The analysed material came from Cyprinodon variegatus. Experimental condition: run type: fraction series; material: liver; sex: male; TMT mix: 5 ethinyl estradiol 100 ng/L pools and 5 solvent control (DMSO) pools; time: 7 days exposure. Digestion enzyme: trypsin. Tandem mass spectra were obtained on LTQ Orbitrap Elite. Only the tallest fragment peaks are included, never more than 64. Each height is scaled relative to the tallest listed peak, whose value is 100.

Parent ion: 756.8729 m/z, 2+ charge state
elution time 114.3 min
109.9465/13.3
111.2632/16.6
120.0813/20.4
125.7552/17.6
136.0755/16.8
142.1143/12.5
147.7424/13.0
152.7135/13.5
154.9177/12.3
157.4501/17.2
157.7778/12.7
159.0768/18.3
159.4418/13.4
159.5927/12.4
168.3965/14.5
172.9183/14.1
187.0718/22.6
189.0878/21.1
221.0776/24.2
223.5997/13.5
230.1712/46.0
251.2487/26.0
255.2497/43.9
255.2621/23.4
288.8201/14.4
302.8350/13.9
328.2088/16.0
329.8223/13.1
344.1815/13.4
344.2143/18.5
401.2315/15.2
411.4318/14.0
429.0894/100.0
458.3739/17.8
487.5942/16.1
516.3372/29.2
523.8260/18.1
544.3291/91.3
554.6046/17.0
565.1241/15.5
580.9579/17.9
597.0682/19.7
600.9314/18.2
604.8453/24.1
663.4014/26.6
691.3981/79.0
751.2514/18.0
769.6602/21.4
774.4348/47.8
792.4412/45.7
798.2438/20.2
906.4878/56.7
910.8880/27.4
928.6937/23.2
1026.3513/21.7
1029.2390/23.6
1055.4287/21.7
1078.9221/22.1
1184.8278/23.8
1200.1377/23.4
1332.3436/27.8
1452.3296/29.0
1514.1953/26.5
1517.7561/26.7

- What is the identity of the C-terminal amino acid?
  Aspartate [D].

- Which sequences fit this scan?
  [TMT6plex]-NTVFTNVGETSD (0.99)

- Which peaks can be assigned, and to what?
  221.0776 (y2 +SD), 344.2143 (b1 +[TMT6plex]-N), 544.3291 (b3 +TV), 691.3981 (b4 +F), 792.4412 (b5 +T), 906.4878 (b6 +N), 774.4348 (b5-H2O), 516.3372 (a3), 663.4014 (a4), 120.0813 (immonium F), 230.1712 (tag ion)

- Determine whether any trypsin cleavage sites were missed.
  No.